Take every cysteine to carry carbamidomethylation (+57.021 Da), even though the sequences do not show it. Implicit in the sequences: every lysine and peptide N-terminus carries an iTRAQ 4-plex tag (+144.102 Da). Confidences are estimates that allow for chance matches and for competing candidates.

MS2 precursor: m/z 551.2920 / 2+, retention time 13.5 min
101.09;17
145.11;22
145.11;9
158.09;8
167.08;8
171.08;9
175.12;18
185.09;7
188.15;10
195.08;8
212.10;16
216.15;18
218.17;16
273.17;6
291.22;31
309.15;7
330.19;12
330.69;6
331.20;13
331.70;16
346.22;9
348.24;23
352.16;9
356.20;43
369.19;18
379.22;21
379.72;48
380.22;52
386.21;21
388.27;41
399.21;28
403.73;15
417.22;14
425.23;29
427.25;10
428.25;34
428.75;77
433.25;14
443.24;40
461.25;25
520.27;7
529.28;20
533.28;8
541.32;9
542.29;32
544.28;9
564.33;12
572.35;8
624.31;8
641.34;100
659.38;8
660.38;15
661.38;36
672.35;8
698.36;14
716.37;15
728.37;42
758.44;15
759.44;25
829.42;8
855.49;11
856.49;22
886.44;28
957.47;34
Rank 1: AGTSPGTPNR, 0.99
Elemental formula: C42[13C]3H76N15[15N]O16; Error: -0.2 ppm; Share of listed intensity explained: 39%; Cleavages seen: 7 of 9; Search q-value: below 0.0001; Protein's organism: Homo sapiens; Precursor neutral mass: 1100.569 Da
Ion assignments: whole tag 145.11; y1-NH3 158.09; y1 175.12; a1 188.15; b1 216.15; b2 273.17; a3 346.22; b3-H2O 356.20; y3-NH3 369.19; y3 386.21; a4 433.25; b4-H2O 443.24; b4 461.25; prec-H2O^2 542.29; y5 544.28; y6-NH3 624.31; y6 641.34; b7-H2O 698.36; b7 716.37; y7 728.37; y8 829.42; y9 886.44

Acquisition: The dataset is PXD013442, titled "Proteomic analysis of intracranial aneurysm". Species: Homo sapiens. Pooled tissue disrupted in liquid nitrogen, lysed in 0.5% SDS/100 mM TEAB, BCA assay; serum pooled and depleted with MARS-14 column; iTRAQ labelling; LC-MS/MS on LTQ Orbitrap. Recorded for this sample: material: brain vessel tissue; groups in itraq mix: control and three intracranial aneurysm subgroups (pooled). Peptides were generated by digestion with trypsin. Fragment spectra were generated by HCD and measured on LTQ Orbitrap.